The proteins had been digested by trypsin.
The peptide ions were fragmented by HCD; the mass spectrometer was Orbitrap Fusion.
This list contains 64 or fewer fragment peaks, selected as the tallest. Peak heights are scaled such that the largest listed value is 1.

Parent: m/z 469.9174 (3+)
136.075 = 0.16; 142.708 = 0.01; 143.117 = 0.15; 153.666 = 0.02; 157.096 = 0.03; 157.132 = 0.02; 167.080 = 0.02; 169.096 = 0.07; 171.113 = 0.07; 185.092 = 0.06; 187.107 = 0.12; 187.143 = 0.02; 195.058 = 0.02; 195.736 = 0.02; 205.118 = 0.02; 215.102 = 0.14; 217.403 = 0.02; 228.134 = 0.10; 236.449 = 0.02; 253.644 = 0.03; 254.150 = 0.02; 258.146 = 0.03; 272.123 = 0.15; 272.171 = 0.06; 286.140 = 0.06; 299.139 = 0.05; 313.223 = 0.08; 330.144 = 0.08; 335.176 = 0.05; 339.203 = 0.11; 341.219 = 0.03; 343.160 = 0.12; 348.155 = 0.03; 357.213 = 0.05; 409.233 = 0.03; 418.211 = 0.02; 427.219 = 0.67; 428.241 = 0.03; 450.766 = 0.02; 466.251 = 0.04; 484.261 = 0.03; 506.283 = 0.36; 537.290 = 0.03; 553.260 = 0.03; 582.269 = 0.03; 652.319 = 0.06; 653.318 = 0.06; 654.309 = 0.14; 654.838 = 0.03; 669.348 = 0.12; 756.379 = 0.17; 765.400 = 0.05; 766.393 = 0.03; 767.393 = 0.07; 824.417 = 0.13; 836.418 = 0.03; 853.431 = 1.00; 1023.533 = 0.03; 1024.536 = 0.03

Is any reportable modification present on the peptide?
The answer is no.

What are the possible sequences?
VDGLGIPSYPHPR, confident, 99%

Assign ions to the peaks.
136.075 is imm. Y; 143.117 is int GL-CO; 157.096 is int PS-CO; 167.080 is int PS-H2O; 171.113 is int GL; 185.092 is int PS; 187.107 is a2; 205.118 is y3(2+); 215.102 is b2; 228.134 is int GLG; 253.644 is y4(2+); 272.123 is b3; 272.171 is y2; 286.140 is int DGL; 330.144 is int PSY-H2O; 335.176 is y5(2+); 341.219 is int GLGI; 343.160 is int DGLG; 348.155 is int PSY; 409.233 is y3; 418.211 is y7-H2O(2+); 427.219 is y7(2+); 506.283 is y4; 582.269 is int PSYPH; 652.319 is y5-NH3; 654.838 is y12(2+); 669.348 is y5; 756.379 is y6; 853.431 is y7; 1023.533 is y9; 1024.536 is y9+i

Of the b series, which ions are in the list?
b2 and b3.

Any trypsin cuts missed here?
Count: 0.

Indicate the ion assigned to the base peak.
The peak at m/z 853.431 is assigned to y7, which represents the last 7 residues (PSYPHPR), charge 1+.